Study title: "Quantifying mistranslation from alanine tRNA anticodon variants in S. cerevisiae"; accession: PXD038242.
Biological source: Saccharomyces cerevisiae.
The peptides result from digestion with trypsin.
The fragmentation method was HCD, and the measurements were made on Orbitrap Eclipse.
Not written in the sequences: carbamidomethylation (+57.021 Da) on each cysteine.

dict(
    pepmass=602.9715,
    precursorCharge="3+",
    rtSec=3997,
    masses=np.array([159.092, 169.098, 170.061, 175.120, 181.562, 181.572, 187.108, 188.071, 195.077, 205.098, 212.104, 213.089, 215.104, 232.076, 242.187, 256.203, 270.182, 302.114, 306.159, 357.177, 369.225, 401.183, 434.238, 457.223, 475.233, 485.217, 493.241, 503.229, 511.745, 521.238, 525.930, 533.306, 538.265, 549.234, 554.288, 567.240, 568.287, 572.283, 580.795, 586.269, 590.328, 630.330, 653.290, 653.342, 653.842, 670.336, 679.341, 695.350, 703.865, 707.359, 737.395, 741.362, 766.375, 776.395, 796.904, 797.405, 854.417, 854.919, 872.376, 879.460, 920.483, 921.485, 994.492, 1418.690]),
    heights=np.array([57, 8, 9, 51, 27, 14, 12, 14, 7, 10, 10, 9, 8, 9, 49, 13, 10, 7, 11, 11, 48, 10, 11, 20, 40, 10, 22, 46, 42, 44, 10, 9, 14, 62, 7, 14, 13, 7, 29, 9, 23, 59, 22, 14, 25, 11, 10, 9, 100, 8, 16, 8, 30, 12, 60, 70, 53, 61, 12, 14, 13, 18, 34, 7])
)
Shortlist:
1. VDWFVNNRPEIFDR	99%
PTMs: none | Formula: C83H119N23O23 | Theoretical neutral mass: 1805.8849 Da | Bonds covered: 8 of 13 | Source protein: Uncharacterized protein YMR196W (YMR196W, Q04336) | Residues: 728-741 | Species: Saccharomyces cerevisiae | Stretches of unproven order: N6-R8, E10-D13
Assigned peaks:
immonium W: 159.092
y1: 175.120
a2: 187.108
b2: 215.104
b3: 401.183
internal-FVNN: 475.233
y9-NH3^2: 572.283
y9^2: 580.795
y10^2: 630.330
y5: 679.341
y11-NH3^2: 695.350
y11^2: 703.865
y6: 776.395
y12^2: 796.904
y12^2 isotope: 797.405
y13^2: 854.417
y13^2 isotope: 854.919